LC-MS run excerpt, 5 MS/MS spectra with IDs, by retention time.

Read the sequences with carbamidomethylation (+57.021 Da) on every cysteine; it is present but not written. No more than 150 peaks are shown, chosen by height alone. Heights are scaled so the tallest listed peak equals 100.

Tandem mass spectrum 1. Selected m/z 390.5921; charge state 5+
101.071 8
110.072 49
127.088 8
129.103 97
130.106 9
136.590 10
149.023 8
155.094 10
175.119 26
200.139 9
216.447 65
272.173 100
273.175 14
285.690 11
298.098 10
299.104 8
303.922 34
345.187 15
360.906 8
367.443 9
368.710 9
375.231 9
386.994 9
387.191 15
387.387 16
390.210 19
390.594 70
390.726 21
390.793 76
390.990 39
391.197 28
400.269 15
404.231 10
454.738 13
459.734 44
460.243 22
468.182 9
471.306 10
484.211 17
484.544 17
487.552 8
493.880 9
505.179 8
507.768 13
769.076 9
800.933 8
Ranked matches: {"HQSDHDCEKLEVAKPR": 0.90}
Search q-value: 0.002
From protein: AN1-type zinc finger protein 1 (Zfand1, Q8BFR6)
Order taken from the database: H1-D4, H5-E8, K9-E11
Annotated peaks: 175.12 (y1 +R) | 272.17 (y2 +P) | 136.59 (y2^2) | 400.27 (y3 +K) | 471.31 (y4 +A) | 285.69 (y5^2 +V) | 468.18 (b4) | 505.18 (b8^2) | 386.99 (precursor-H2O^5) | 387.19 (precursor-NH3^5) | 390.59 (precursor^5) | 101.07 (imm(Q)) | 110.07 (imm(H)) | 273.18 (y2 iso1) | 390.79 (precursor^5 iso1) | 390.99 (precursor^5 iso2)

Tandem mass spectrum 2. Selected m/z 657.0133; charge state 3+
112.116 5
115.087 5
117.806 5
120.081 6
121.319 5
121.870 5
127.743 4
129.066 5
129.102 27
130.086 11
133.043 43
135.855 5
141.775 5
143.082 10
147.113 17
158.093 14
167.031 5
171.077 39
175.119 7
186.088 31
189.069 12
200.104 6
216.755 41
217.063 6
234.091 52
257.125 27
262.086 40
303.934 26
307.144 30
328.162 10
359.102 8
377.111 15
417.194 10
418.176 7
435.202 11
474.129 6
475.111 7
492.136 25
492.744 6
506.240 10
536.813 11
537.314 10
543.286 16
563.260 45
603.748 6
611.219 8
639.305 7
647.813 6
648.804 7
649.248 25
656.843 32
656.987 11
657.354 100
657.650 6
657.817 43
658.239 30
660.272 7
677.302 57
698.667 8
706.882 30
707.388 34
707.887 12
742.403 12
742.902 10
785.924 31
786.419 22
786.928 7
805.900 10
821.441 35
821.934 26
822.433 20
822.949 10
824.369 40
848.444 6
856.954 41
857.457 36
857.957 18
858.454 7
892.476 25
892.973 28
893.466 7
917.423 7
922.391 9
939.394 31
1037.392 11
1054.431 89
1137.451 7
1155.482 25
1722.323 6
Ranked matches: {"NAAAASAPGADKVAPGTSTRR": 0.90}
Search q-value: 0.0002
From protein: Large ribosomal subunit protein mL53 (Mrpl53, Q9D1H8)
Order taken from the database: N1-A2, P8-D11, K12-R20
Annotated peaks: 175.12 (y1 +R) | 536.81 (y10^2) | 706.88 (y14^2) | 742.40 (y15^2 +A) | 785.92 (y16^2 +S) | 821.44 (y17^2 +A) | 856.95 (y18^2 +A) | 892.48 (y19^2 +A) | 186.09 (b2 +NA) | 257.13 (b3 +A) | 328.16 (b4 +A) | 848.44 (y18-NH3^2) | 158.09 (a2) | 537.31 (y10^2 iso1) | 707.39 (y14^2 iso1) | 707.89 (y14^2 iso2) | 742.90 (y15^2 iso1) | 786.42 (y16^2 iso1) | 786.93 (y16^2 iso2) | 857.46 (y18^2 iso1) | 857.96 (y18^2 iso2) | 858.45 (y18^2 iso3) | 892.97 (y19^2 iso1)

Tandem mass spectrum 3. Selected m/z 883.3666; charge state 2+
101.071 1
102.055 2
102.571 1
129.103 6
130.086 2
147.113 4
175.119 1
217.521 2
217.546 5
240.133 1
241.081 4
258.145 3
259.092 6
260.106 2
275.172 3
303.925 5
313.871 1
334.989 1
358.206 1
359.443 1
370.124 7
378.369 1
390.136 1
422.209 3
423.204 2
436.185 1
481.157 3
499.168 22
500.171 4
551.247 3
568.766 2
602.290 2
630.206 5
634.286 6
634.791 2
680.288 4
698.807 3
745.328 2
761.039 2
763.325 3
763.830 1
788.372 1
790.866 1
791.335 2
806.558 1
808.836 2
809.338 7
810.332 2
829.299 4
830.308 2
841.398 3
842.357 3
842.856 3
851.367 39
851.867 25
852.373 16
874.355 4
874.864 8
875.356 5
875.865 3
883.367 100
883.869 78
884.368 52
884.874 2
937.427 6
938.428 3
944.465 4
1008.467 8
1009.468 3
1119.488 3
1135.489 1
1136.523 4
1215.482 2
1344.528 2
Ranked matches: {"[-17.0265]-QEEEMQAKEEEM[+15.9949]QK": 0.99}
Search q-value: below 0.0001
From protein: Myosin-11 (Myh11, O08638)
Order taken from the database: Q1-E2
Annotated peaks: 147.11 (y1 +K) | 275.17 (y2 +Q) | 422.21 (y3 +M[+15.9949]) | 551.25 (y4 +E) | 680.29 (y5 +E) | 809.34 (y6 +E) | 937.43 (y7 +K) | 1008.47 (y8 +A) | 1136.52 (y9 +Q) | 568.77 (y9^2) | 634.29 (y10^2 +M) | 698.81 (y11^2 +E) | 763.33 (y12^2 +E) | 241.08 (b2 +[-17.0265]-QE) | 370.12 (b3 +E) | 499.17 (b4 +E) | 630.21 (b5 +M) | 829.30 (b7 +QA) | 1215.48 (b10 +KEE) | 1344.53 (b11 +E) | 129.10 (y1-H2O) | 130.09 (y1-NH3) | 258.15 (y2-NH3) | 358.21 (y3-CH4SO) | 944.47 (y8-CH4SO) | 1119.49 (y9-NH3) | 602.29 (y10-CH4SO^2) | 481.16 (b4-H2O) | 851.37 (precursor-CH4SO^2) | 874.36 (precursor-H2O^2) | 883.37 (precursor^2) | 259.09 (int(EE)) | 260.11 (int(MQ)) | 101.07 (imm(Q)) | 102.06 (imm(E)) | 500.17 (b4 iso1) | 634.79 (y10^2 iso1) | 763.83 (y12^2 iso1) | 830.31 (b7 iso1) | 851.87 (precursor-CH4SO^2 iso1) | 852.37 (precursor-CH4SO^2 iso2) | 874.86 (precursor-H2O^2 iso1) | 883.87 (precursor^2 iso1) | 884.37 (precursor^2 iso2) | 884.87 (precursor^2 iso3) | 938.43 (y7 iso1) | 1009.47 (y8 iso1)

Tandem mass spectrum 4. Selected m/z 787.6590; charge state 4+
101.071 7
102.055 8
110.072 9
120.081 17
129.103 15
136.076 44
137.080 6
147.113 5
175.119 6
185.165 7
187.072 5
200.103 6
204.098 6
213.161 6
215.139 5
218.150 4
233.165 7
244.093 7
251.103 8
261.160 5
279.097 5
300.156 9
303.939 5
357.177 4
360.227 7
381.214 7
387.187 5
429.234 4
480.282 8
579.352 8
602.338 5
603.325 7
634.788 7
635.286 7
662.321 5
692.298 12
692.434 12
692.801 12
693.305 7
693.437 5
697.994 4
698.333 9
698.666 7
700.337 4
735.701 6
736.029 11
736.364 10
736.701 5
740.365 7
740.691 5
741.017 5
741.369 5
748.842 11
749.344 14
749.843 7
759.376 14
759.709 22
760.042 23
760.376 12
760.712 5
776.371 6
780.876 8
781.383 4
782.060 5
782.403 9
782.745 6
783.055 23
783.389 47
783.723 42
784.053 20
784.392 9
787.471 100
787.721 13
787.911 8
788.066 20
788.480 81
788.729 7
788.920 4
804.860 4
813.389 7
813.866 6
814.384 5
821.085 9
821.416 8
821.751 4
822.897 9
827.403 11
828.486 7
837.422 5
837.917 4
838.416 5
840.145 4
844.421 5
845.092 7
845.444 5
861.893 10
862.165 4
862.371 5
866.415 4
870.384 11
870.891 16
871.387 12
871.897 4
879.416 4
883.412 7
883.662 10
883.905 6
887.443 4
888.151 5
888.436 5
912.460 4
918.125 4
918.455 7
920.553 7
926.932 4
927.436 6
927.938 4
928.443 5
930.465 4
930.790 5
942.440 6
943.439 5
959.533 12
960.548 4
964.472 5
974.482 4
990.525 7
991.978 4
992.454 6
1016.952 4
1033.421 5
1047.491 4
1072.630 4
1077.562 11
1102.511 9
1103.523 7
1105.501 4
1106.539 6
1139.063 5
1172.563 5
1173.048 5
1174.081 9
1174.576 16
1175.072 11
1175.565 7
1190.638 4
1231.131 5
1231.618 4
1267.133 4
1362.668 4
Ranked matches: {"KGDHYVLNGNKFWITNGPDADILVVYAK": 0.90}
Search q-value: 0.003
From protein: Isovaleryl-CoA dehydrogenase, mitochondrial (Ivd, Q9JHI5)
Order taken from the database: K1-V6, L7-G17, P18-A20, D21-I22
Annotated peaks: 147.11 (y1 +K) | 218.15 (y2 +A) | 381.21 (y3 +Y) | 480.28 (y4 +V) | 579.35 (y5 +V) | 692.43 (y6 +L) | 920.55 (y8 +DI) | 602.34 (y11^2 +PDA) | 700.34 (b6) | 129.10 (y1-H2O) | 964.47 (b17-NH3^2) | 110.07 (imm(H)) | 120.08 (imm(F)) | 136.08 (imm(Y)) | 137.08 (imm(Y) iso1) | 693.44 (y6 iso1)

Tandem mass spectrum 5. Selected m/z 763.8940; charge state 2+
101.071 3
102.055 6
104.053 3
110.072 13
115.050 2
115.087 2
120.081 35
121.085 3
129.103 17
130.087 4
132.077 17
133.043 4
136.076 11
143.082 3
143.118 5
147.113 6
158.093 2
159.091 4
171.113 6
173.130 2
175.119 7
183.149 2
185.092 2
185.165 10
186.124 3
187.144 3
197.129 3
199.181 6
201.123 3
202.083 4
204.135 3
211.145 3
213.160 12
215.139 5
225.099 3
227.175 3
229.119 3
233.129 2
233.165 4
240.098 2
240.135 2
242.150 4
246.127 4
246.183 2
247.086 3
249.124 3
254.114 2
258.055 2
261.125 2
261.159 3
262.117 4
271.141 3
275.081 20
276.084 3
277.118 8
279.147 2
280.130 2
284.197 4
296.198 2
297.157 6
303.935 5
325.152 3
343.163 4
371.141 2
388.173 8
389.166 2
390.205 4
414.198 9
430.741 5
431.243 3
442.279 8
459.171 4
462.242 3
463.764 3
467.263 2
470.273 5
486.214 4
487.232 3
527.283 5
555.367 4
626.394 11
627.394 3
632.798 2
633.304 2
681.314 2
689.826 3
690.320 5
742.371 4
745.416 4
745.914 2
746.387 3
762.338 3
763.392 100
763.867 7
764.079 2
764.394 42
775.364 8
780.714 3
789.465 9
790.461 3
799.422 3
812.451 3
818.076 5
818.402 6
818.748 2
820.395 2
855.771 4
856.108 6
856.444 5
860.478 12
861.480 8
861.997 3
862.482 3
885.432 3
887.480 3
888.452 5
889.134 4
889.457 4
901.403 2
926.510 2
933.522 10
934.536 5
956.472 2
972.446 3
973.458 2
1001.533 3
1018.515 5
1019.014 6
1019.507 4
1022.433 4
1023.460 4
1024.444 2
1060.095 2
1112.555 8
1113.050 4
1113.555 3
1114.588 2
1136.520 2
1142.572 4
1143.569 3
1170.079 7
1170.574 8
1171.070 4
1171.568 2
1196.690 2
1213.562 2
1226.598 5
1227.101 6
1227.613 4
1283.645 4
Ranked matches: {"LTVEQAFQAGMFGK": 0.90}
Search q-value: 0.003
From protein: Epiplakin (Eppk1, Q8R0W0)
Order taken from the database: L1-T2, E4-Q5, F7-F12
Annotated peaks: 147.11 (y1 +K) | 204.14 (y2 +G) | 885.43 (y8) | 956.47 (y9 +A) | 1213.56 (y11 +EQ) | 215.14 (b2 +LT) | 129.10 (y1-H2O) | 130.09 (y1-NH3) | 186.12 (y2-H2O) | 197.13 (b2-H2O) | 296.20 (b3-H2O) | 187.14 (a2) | 101.07 (imm(Q)) | 102.06 (imm(E)) | 104.05 (imm(M)) | 120.08 (imm(F)) | 121.09 (imm(F) iso1)

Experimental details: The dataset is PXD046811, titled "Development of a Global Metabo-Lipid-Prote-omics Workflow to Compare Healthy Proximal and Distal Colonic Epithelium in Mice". The sample material stems from Mus musculus. Sample details: genotype: wild type; health: healthy. The proteins were cleaved with trypsin. Spectra from Q Exactive HF-X, fragmentation method HCD.